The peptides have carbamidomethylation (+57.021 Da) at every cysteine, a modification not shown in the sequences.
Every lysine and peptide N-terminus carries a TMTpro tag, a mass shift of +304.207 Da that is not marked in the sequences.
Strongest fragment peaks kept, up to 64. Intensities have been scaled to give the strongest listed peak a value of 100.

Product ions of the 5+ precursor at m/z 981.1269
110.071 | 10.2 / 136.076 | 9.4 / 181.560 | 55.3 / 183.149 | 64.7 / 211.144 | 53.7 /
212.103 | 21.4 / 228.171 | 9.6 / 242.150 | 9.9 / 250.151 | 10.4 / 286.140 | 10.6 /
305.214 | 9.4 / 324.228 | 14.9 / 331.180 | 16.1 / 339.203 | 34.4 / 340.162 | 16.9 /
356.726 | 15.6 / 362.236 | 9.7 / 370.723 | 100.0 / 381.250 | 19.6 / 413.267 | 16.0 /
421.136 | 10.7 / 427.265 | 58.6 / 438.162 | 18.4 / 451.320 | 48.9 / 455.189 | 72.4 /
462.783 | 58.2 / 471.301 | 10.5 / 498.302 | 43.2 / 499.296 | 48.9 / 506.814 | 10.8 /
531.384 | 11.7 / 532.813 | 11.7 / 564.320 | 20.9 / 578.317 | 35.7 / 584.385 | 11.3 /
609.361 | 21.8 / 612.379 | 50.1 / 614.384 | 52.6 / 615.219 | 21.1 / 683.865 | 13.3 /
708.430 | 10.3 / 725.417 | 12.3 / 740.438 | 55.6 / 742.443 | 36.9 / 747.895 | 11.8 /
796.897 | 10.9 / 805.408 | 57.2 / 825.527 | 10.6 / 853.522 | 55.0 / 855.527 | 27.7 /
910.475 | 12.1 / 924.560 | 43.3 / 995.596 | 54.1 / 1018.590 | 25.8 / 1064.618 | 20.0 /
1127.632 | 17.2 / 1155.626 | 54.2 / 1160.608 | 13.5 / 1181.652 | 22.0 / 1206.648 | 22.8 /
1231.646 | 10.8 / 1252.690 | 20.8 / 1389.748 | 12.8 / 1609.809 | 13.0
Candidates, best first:
- GHLQIAACPNQDPLQGTTGLIPLLGIDVWEHAYYLQYK, probability 0.99
Modifications: only the fixed ones | Chemical formula: C213[13C]14H348N52[15N]4O62S | Calculated mass: 4900.5871 Da | Matched intensity: 85% | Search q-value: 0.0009 | Protein's organism: Homo sapiens | Measured neutral mass: 4900.598 Da | Residues the ladder does not order: P13-L14, Q15-I21, P22-E30, H31-A32
Interpreted peaks: 110.071 is immonium H, 136.076 is immonium Y, 183.149 is int(PL-CO), 211.144 is int(PL), 212.103 is int(PN), 242.150 is int(LQ), 250.151 is b2(2+), 286.140 is int(GID), 305.214 is cleaved tag, 324.228 is int(LIP), 339.203 is int(PLQ), 340.162 is int(PNQ), 362.236 is b1, 370.723 is b4(2+), 381.250 is int(GLIP), 427.265 is b5(2+), 451.320 is y1, 455.189 is int(PNQD), 462.783 is b6(2+), 471.301 is a2, 498.302 is b7(2+), 499.296 is b2, 578.317 is b8(2+), 584.385 is a3, 609.361 is int(PLLGID), 612.379 is b3, 614.384 is y2, 683.865 is b10(2+), 725.417 is y3-NH3, 740.438 is b4, 742.443 is y3, 747.895 is b11(2+), 796.897 is b12-NH3(2+), 805.408 is b12(2+), 825.527 is a5, 853.522 is b5, 855.527 is y4, 910.475 is b14(2+), 924.560 is b6, 995.596 is b7, 1018.590 is y5, 1127.632 is a8, 1155.626 is b8, 1181.652 is y6, 1206.648 is y17(2+), 1252.690 is b9, 1389.748 is y8, 1609.809 is b12

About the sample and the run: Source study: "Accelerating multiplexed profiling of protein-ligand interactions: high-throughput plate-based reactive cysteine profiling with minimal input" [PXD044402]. The sample derives from Homo sapiens. Sample details: strain: HEK293T; material: cell lysate; extract: DBIA-labelled cysteine peptides, streptavidin enrichment. Protein digestion was performed with trypsin. The measurements used Orbitrap Eclipse as the mass spectrometer and HCD for fragmentation.